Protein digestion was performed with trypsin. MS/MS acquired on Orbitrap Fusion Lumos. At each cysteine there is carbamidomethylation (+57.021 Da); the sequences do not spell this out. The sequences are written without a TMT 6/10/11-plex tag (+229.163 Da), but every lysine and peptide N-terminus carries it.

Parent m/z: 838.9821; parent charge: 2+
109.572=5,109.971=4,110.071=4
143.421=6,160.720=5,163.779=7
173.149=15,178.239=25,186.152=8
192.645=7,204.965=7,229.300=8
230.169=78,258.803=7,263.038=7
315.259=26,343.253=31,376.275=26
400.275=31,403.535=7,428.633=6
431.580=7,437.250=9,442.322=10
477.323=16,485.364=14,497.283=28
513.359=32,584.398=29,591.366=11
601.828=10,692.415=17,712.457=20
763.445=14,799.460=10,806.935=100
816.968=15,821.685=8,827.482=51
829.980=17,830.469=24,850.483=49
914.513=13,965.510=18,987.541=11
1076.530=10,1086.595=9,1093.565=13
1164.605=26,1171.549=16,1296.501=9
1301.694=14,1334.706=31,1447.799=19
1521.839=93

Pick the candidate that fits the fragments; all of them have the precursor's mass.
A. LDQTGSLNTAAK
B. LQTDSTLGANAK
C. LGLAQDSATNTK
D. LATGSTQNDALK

LGLAQDSATNTK, candidate C. Tally of matched b and y ions: 4 for A, 4 for B, 19 for C and 4 for D.

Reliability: 99%
Assignments:
230.17 → intact tag
827.48 → b6
850.48 → y6
513.36 → b3
343.25 → b1
400.28 → b2
1334.71 → y11
584.40 → b4
1164.61 → y9
315.26 → a1
376.28 → y1
830.47 → precursor-NH3^2
712.46 → b5
965.51 → y7
829.98 → precursor-H2O^2
692.42 → y4
477.32 → y2
485.36 → a3
763.45 → y5
1301.69 → b11
1093.57 → y8
914.51 → b7
591.37 → y3
1076.53 → y8-NH3
1086.60 → b9